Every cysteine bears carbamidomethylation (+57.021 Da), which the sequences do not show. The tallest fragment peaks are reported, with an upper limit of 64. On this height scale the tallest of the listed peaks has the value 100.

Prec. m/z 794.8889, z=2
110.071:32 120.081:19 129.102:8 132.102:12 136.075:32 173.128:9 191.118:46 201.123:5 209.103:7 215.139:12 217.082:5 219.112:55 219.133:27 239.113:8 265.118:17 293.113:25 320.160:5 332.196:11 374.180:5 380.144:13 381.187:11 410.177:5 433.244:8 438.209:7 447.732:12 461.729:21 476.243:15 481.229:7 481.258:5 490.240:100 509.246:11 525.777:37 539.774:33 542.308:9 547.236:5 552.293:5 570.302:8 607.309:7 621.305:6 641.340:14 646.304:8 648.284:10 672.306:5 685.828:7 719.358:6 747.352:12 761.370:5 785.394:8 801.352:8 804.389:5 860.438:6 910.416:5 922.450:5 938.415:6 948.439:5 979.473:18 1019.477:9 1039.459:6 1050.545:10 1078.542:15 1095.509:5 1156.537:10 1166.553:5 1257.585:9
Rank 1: AFITHAGSHGVYESI
Estimated probability: 99%
PTMs: none; Elemental formula: C72H105N19O22; Monoisotopic mass: 1587.7682 Da; Error: -3.1 ppm; Order taken from the database: A1-F2, G7-S8
Peaks accounted for: imm. H (110.071); imm. F (120.081); y1 (132.102); imm. Y (136.075); a2 (191.118); y2-H2O (201.123); internal HA (209.103); internal IT (215.139); internal ES (217.082); b2 (219.112); y2 (219.133); internal TH (239.113); internal YE-CO (265.118); internal YE (293.113); internal GVY (320.160); b3 (332.196); internal YES (380.144); internal SHGV (381.187); b4 (433.244); b9(2+) (461.729); b10(2+) (490.240); b11(2+) (539.774); a5 (542.308); b5-H2O (552.293); b5 (570.302); b12(2+) (621.305); b6 (641.340); b13(2+) (685.828); b8 (785.394); y7 (804.389); b9 (922.450); y9 (948.439); b10 (979.473); y10 (1019.477); a11 (1050.545); b11 (1078.542); y11 (1156.537); y12 (1257.585)

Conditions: In terms of species, the sample is from Homo sapiens. The sample: clinical group: histologically normal; time: adult; material: liver; extract: basic reversed-phase peptide fractionation; method: basic reversed-phase fractionation, LTQ Orbitrap Velos; fraction: 11. Ion dissociation was performed by HCD.